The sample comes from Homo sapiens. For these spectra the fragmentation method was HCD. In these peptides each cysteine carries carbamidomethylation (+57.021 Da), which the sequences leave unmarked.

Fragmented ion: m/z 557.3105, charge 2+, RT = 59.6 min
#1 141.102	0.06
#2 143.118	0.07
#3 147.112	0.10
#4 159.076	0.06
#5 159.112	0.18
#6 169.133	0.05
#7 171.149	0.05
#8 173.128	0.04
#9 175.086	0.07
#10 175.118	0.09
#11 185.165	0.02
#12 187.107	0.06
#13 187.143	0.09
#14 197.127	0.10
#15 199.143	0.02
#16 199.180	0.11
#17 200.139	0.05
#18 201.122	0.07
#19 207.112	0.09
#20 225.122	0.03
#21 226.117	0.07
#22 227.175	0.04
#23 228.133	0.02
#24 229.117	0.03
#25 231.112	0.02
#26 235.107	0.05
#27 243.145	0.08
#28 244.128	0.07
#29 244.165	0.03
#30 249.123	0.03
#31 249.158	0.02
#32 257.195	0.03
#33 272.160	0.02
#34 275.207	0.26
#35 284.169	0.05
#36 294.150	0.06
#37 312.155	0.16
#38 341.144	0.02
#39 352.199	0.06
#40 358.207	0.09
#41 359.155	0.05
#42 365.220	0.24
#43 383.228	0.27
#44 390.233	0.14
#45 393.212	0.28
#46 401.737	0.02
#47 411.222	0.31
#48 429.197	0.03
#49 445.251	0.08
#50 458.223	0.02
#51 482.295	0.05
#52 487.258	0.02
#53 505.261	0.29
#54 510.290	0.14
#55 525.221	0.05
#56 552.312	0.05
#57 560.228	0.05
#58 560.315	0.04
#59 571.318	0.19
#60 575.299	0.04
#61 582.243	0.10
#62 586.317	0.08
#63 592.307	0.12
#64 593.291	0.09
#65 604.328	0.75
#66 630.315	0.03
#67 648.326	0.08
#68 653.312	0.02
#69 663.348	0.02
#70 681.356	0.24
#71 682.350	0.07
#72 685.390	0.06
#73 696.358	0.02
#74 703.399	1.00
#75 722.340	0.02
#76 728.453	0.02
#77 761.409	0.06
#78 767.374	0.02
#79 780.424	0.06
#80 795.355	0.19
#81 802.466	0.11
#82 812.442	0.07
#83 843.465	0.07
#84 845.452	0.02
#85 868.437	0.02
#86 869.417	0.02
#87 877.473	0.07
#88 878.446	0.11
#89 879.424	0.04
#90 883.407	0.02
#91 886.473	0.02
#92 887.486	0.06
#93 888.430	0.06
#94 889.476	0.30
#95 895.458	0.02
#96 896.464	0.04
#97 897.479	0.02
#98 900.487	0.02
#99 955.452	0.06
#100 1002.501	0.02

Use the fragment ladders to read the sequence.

The precursor's neutral mass is 1112.606 Da, given m/z 557.3105 and charge 2+.

y fragments, read from the C-terminus, starting with one water and one proton (19.018):
y1 147.112: +128.094 = K
y2 275.207: +128.095 = K
y3 390.233: +115.026 = D
y4 505.261: +115.028 = D
y5 604.328: +99.067 = V
y6 703.399: +99.071 = V
y7 802.466: +99.067 = V
Taking the last y ion from MH+ leaves 311.15 = a gap (residues unknown)

b series, read from the N-terminus, starting from a proton (1.007):
b? 225.122: +224.115 = a gap (residues unknown)
b? 312.155: +87.033 = S
b? 411.222: +99.067 = V
b? 510.290: +99.068 = V

Putting the steps together: <gap 224.115>SVVVDDKK. This is not a full sequence.

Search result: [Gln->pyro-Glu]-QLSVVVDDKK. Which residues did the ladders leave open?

[Gln->pyro-Glu]-QL accounts for the 224.115 gap (calc. 224.116).
Its calculated mass is 1112.608 Da, and the precursor gives 1112.606.

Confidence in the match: 0.99
Fragment annotation: 703.399 -> y6 | 604.328 -> y5 | 411.222 -> b4 | 505.261 -> y4 | 393.212 -> b4-H2O | 383.228 -> a4 | 275.207 -> y2 | 159.112 -> SV-CO internal | 312.155 -> b3 | 510.290 -> b5 | 390.233 -> y3 | 802.466 -> y7 | 147.112 -> y1 | 197.127 -> a2 | 207.112 -> b2-H2O | 586.317 -> y5-H2O | 445.251 -> y8++ | 201.122 -> LS internal | 244.128 -> DK internal | 187.107 -> SV internal | 352.199 -> y6++ | 685.390 -> y6-H2O | 171.149 -> VV-CO internal | 482.295 -> a5 | 359.155 -> DDK internal | 173.128 -> LS-CO internal | 429.197 -> VVDD internal | 225.122 -> b2 | 257.195 -> y2-H2O | 199.143 -> VV internal | 458.223 -> VDDK internal | 401.737 -> y7++